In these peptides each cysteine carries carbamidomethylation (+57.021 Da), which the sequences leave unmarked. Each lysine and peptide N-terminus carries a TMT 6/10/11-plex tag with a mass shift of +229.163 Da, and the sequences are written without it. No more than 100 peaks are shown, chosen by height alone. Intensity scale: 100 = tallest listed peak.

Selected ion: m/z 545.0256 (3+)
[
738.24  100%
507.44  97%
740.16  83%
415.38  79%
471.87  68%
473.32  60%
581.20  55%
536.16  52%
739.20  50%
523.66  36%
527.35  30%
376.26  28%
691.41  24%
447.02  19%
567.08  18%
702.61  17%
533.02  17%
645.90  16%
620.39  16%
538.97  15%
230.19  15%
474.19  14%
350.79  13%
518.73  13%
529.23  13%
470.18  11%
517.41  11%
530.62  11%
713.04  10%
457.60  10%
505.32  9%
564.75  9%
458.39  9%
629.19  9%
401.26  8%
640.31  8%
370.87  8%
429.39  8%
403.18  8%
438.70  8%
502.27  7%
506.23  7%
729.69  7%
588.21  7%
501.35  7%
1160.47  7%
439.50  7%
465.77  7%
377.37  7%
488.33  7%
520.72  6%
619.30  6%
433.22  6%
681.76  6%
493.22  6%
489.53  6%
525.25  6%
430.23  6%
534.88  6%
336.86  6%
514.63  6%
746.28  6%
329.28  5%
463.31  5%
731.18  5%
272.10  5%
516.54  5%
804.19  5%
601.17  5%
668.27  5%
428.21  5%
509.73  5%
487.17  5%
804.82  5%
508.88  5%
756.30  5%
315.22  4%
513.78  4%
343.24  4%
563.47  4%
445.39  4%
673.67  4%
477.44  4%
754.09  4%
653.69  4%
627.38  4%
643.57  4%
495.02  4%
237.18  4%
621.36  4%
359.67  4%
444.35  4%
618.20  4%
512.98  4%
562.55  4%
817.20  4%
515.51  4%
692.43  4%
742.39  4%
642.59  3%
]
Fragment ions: y1 +K = 376.26; y2 +P = 473.32; y3 +F = 620.39; y4 +A = 691.41; y7++ +KEI = 645.90; b1 +L = 343.24; b2++ +K = 350.79; b3++ +E = 415.38; b4++ +I = 471.87; b5++ +A = 507.44; b6++ +F = 581.20; a1 = 315.22; precursor-H2O+++ = 538.97; y1 isotope = 377.37; y2 isotope = 474.19; y3 isotope = 621.36; y4 isotope = 692.43
Match: LKEIAFPK
Assignment confidence: 99%
Mods: only the fixed ones; Error: -2.0 ppm; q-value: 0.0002; Source protein: STAM-binding protein (STAMBP, O95630); Protein positions: 95-102

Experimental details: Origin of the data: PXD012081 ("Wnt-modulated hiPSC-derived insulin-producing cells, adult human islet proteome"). The origin of the sample is Homo sapiens. Experimental condition: run type: fraction series; material: hiPSC-derived pancreatic endocrine cells and adult pancreatic islets (mixed in TMT pool); extract: basic pH reversed-phase peptide fraction. Peptides were generated by digestion with trypsin. Spectra were acquired by CID fragmentation; the instrument was Orbitrap Fusion. Expect fragment mass errors of up to 0.5 m/z.